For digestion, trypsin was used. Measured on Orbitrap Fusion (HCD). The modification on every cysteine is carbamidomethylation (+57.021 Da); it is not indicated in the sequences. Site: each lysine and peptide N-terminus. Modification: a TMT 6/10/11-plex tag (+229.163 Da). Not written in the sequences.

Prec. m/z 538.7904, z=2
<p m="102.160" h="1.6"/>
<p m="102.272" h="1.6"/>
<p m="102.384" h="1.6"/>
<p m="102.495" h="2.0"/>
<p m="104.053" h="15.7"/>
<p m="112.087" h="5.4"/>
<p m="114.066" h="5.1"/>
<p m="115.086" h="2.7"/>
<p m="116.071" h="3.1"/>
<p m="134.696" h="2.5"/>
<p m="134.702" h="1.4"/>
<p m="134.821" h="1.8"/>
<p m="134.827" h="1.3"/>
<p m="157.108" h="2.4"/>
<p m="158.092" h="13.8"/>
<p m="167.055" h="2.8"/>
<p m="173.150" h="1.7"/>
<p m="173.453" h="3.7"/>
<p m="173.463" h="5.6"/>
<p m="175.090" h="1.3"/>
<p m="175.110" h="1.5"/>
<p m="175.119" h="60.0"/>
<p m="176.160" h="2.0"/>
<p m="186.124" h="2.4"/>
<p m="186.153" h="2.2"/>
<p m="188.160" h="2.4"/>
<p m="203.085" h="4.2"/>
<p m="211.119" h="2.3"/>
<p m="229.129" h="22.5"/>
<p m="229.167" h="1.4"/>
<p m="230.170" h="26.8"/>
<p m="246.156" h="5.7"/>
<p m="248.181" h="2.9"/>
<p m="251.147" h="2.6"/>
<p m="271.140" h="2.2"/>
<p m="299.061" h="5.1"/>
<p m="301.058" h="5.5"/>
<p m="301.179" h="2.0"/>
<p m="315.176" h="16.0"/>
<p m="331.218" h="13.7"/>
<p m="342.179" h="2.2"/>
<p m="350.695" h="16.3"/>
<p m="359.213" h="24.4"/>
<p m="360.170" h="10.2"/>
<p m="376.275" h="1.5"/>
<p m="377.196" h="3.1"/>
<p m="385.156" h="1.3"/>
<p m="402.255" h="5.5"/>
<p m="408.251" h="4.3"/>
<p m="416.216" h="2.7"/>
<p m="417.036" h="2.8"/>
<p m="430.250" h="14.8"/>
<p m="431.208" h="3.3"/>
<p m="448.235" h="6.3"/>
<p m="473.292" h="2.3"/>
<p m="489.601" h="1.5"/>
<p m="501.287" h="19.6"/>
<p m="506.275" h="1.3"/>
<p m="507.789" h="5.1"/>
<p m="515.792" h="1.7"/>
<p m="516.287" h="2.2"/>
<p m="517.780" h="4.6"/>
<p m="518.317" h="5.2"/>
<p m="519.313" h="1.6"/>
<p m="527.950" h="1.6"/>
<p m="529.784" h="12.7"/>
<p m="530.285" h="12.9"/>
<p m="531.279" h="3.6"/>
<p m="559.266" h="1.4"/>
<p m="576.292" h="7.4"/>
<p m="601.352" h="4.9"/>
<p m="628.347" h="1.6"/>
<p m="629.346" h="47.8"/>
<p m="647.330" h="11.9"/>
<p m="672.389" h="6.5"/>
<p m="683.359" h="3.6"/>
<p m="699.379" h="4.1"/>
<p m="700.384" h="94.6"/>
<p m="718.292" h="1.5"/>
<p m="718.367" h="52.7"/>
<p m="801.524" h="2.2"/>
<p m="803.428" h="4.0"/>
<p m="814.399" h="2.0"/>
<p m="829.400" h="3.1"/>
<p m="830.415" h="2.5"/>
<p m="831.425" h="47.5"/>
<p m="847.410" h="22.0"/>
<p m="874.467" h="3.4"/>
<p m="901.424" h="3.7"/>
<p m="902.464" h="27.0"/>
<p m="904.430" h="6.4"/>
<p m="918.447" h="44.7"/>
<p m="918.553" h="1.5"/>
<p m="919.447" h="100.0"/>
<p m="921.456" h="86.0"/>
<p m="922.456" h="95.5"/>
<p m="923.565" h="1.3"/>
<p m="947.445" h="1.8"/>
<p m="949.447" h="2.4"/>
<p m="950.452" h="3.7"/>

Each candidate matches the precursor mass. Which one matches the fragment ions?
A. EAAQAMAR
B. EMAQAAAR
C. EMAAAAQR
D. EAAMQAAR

A, peptide EAAQAMAR. Matched ions (b and y): 14 for A, 7 for B, 5 for C and 10 for D.

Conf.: 99%
Ions assigned:
m/z 700.38: b5
m/z 175.12: y1
m/z 718.37: y7
m/z 629.35: b4
m/z 831.43: b6
m/z 902.46: b7
m/z 230.17: whole tag
m/z 359.21: b1
m/z 229.13: y2-NH3
m/z 501.29: b3
m/z 104.05: immonium M
m/z 430.25: b2
m/z 158.09: y1-NH3
m/z 331.22: a1
m/z 530.29: parent-H2O^2+ iso1
m/z 529.78: parent-H2O^2+
m/z 647.33: y6
m/z 360.17: y3-NH3
m/z 576.29: y5
m/z 672.39: a5
m/z 448.24: y4
m/z 246.16: y2
m/z 402.26: a2
m/z 112.09: immonium R-NH3
m/z 601.35: a4
m/z 203.09: int AM
m/z 803.43: a6
m/z 683.36: b5-NH3
m/z 874.47: a7
m/z 431.21: y4-NH3
m/z 377.20: y3
m/z 157.11: y1-H2O
m/z 473.29: a3
m/z 342.18: int AAQA
m/z 271.14: int AAQ
m/z 814.40: b6-NH3
m/z 559.27: y5-NH3
m/z 175.09: int AM-CO